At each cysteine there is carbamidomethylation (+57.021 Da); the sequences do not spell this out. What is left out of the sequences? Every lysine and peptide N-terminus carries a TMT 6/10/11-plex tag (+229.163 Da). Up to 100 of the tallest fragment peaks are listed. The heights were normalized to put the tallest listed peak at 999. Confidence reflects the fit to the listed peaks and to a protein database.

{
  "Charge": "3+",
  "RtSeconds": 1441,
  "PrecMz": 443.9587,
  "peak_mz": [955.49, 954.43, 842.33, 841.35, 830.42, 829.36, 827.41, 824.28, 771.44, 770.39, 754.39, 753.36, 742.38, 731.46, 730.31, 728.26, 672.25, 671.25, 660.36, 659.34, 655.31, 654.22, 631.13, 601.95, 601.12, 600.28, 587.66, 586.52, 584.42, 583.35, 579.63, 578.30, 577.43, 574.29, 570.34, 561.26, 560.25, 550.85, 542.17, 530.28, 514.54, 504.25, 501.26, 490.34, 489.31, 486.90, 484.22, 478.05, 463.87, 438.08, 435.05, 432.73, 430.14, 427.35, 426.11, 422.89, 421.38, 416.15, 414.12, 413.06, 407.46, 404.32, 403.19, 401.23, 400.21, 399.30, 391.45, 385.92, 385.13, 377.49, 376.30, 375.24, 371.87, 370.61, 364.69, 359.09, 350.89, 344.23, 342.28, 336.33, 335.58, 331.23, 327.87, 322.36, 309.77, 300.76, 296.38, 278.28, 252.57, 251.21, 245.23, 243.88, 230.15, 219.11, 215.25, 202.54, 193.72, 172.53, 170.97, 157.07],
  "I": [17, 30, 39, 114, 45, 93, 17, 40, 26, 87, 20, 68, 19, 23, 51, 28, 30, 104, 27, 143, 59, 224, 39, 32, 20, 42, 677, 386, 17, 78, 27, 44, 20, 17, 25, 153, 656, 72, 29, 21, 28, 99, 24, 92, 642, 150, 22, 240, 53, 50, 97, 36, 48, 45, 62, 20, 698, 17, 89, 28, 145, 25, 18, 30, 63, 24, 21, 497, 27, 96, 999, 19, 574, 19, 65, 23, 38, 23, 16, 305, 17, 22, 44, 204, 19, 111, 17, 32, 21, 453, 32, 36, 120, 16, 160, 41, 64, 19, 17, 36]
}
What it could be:
1) RDVAVAIK (very strong)
Chemical formula: C54[13C]8H110N14[15N]2O15
Precursor error: -0.2 ppm
Intensity explained: 58%
Bond coverage: 6 of 7
Organism: Homo sapiens
Neutral mass: 1328.854 Da
Stretches of unproven order: R1-D2
Matched peaks:
376.30  y1
421.38  b6²⁺
560.25  y3
489.31  y2
385.92  b5²⁺
251.21  b2²⁺
336.33  b4²⁺
478.05  b7²⁺
654.22  b4-NH3
561.26  y3 M+1
659.34  y4
841.35  b6
300.76  b3²⁺
671.25  b4
377.49  y1 M+1
829.36  y6
490.34  y2 M+1
770.39  b5
655.31  b4-NH3 M+1
730.31  y5
830.42  y6 M+1
600.28  b3
842.33  b6 M+1
672.25  b4 M+1
954.43  b7
660.36  y4 M+1
771.44  b5 M+1
501.26  b2
731.46  y5 M+1
359.09  y1-NH3
601.12  b3 M+1
955.49  b7 M+1

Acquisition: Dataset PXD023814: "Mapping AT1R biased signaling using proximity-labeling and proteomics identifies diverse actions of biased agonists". Species sampled: Homo sapiens. Experimental condition: material: cells (streptavidin-enriched proximity-labeled proteins); genotype: doxycycline-inducible AT1R-APEX overexpression; extract: biotin-streptavidin enrichment; method: TMT multiplexed labeling, Orbitrap. Protein digestion was performed with trypsin. How were the ions fragmented? By CID. The fragment scans are low resolution (about ±0.5 m/z).